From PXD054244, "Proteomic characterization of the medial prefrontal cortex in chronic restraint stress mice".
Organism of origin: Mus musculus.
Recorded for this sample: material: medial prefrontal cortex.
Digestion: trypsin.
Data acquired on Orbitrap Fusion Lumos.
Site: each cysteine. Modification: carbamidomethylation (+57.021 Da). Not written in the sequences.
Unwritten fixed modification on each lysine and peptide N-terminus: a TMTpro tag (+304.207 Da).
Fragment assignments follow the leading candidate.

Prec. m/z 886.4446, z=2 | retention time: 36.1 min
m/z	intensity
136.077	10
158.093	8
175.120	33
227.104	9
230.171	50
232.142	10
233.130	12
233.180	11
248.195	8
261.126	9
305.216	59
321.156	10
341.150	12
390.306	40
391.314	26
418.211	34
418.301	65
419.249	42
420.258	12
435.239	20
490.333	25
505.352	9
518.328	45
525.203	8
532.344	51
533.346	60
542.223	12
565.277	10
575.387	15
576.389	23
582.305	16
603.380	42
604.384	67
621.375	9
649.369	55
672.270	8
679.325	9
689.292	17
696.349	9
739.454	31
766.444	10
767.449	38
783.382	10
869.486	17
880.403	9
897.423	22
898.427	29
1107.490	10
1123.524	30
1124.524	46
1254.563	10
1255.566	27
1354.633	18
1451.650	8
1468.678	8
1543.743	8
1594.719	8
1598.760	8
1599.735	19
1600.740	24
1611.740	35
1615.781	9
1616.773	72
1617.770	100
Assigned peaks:
305.216 cleaved tag
649.369 b3
518.328 b2
418.211 y3-NH3
175.120 y1
1123.524 y9
490.333 a2
897.423 y7
435.239 y3
689.292 int(PENSNF)
582.305 y4
341.150 int(PEN)
542.223 int(PENSN)
565.277 y4-NH3
1254.563 y10
783.382 y6
321.156 y2-NH3
136.077 imm(Y)
679.325 y5-NH3
880.403 y7-NH3
621.375 a3
696.349 y5
158.093 y1-NH3
Best match: NVMPENSNFPYR (very high, 99%)
Mods: only the fixed ones; Chemical formula: C72[13C]7H119N19[15N]2O23S; Mass error: +3.5 ppm; Species: Mus musculus; Observed mass: 1770.875 Da; Residues the ladder does not order: N1-V2, P4-E5, P10-Y11